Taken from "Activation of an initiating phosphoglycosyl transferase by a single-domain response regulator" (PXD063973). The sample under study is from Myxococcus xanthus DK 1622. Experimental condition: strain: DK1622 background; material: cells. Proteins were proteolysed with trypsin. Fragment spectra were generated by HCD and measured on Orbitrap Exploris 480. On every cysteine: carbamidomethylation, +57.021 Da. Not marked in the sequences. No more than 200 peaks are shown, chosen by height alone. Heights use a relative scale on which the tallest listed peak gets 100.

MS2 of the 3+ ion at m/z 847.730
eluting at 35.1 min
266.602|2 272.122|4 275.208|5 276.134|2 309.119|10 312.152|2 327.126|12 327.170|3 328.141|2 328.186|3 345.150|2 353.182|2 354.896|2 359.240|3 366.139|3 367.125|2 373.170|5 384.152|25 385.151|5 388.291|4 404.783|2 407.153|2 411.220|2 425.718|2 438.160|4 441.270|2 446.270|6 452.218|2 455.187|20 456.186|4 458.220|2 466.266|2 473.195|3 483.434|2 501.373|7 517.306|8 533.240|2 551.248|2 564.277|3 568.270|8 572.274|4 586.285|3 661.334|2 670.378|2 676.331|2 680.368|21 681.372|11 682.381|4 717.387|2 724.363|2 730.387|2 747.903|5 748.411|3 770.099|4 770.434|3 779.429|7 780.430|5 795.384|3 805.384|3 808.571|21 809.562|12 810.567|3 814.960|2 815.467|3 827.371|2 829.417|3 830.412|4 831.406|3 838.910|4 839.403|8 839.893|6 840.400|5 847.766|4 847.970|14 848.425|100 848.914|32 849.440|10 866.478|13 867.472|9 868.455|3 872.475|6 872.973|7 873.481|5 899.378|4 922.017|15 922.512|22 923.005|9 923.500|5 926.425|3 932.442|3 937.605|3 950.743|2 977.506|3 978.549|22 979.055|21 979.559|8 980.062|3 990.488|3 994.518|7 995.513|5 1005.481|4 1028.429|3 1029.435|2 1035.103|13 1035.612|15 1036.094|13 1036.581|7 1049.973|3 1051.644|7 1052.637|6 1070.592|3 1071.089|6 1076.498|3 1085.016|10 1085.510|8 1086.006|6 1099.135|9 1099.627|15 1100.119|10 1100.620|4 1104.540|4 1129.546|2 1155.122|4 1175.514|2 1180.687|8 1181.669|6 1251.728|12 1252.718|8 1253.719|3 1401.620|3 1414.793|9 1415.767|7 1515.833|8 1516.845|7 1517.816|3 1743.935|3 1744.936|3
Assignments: y3 at 359.240 | y4 at 446.270 | y5 at 517.306 | y6 at 680.368 | y7 at 779.429 | y8 at 866.478 | y9 at 994.518 | y19++ at 1085.016 | b3 at 272.122 | b4 at 373.170 | b8 at 795.384 | b9 at 926.425 | y8-NH3 at 849.440 | y9-NH3 at 977.506 | y19-NH3++ at 1076.498 | b5-H2O at 452.218 | y6 M+1 at 681.372 | y6 M+2 at 682.381 | y7 M+1 at 780.430 | y9 M+1 at 995.513 | y19++ M+1 at 1085.510 | y19++ M+2 at 1086.006
Top hit: AAETPPDLMSEEEFQSVYASALR
Conf.: firm
Theoretical neutral mass: 2540.1741 Da | Cleavages seen: 11 of 22 | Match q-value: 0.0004 | Protein: General secretory system II protein E, N-terminal domain protein (MXAN_4436, Q1D416) | Stretches of unproven order: A1-E3, P5-L8, S10-F14, A21-R23
Probably co-isolated: ESQGALIVDLTYAENEPPILLKK, 3+, precursor 847.80. Ions: y2 at 275.208 | y3 at 388.291 | b5 at 473.195 | y4 at 501.373 | y8 at 937.605 | y9 at 1051.644 | y10 at 1180.687 | y11 at 1251.728 | y12 at 1414.793 | y13 at 1515.833 | y15 at 1743.935